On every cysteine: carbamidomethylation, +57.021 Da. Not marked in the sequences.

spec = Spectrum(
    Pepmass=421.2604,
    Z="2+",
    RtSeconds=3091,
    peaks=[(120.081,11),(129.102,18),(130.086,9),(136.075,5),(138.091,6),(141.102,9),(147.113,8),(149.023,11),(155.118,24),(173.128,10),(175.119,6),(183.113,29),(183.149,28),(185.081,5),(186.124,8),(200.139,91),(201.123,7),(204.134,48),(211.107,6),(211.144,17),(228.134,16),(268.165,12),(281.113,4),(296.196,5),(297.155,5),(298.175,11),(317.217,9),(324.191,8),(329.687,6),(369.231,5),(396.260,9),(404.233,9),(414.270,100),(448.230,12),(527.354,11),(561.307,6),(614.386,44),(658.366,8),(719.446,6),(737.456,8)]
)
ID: NLSLPIGK
Match confidence: very high
Also possible: -
Modified residues: none
Molecular formula: C38H68N10O11
Calculated mass: 840.5069 Da
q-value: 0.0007
Source protein: Protein BOP3 (BOP3, P53958)
Species: Saccharomyces cerevisiae
Observed mass: 840.506 Da
Residues the ladder does not order: N1-L2
Identified fragments: 147.11 y1, 204.13 y2, 317.22 y3, 414.27 y4, 527.35 y5, 614.39 y6, 228.13 b2, 129.10 y1-H2O, 130.09 y1-NH3, 186.12 y2-H2O, 396.26 y4-H2O, 211.11 b2-NH3, 297.16 b3-H2O, 200.14 a2, 173.13 internal LS-CO, 183.11 internal LS-H2O, 183.15 internal LP-CO, 201.12 internal LS, 211.14 internal LP, 268.17 internal PIG, 298.18 internal SLP

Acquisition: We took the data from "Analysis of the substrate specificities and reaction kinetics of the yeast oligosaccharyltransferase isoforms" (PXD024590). Origin (species): Saccharomyces cerevisiae. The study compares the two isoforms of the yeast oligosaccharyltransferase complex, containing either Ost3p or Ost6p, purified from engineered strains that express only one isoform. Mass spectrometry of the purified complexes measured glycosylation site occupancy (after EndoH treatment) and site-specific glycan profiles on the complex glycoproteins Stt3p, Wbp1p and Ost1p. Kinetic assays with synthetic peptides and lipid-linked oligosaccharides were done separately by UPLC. Sample conditions: strain: BY4742 derivative; material: purified oligosaccharyltransferase complex; genotype: OST3 complex only (ost6 deletion, OST3 overexpression, OST4-1D4 tag); extract: tryptic peptides, EndoH deglycosylated. Proteolysis: trypsin. Data were collected with HCD fragmentation on Q Exactive.